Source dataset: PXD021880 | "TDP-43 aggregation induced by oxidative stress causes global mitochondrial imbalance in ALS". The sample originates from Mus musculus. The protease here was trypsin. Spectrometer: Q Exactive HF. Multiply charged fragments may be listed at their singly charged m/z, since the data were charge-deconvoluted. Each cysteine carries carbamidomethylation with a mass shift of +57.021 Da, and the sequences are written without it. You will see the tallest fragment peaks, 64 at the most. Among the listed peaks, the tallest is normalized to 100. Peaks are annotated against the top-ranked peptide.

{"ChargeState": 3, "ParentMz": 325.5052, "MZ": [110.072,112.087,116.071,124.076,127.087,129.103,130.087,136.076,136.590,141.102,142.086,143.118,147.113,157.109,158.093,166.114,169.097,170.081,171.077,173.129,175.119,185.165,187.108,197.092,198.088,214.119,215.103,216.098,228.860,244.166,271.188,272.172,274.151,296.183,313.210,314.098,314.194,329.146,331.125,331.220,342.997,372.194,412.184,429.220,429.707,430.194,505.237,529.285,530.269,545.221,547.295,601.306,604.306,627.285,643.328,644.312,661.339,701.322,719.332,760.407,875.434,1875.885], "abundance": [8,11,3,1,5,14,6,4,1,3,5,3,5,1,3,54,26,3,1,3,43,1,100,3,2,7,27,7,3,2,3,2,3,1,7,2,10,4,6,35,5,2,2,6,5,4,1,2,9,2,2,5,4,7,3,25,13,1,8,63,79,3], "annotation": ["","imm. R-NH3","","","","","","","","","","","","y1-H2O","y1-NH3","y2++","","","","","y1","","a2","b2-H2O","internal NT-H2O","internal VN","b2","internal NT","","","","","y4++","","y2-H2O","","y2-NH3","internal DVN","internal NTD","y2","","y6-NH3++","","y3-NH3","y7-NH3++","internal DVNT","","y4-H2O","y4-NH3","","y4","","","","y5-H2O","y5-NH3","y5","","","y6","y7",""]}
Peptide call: VDVNTDRR (99%)
Modified residues: none | Elemental formula: C38H67N15O15 | Share of listed intensity explained: 79% | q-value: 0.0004 | From protein: 45 kDa calcium-binding protein (Sdf4, Q61112) | Position in protein: 109-116 | Residues the ladder does not order: T5-D6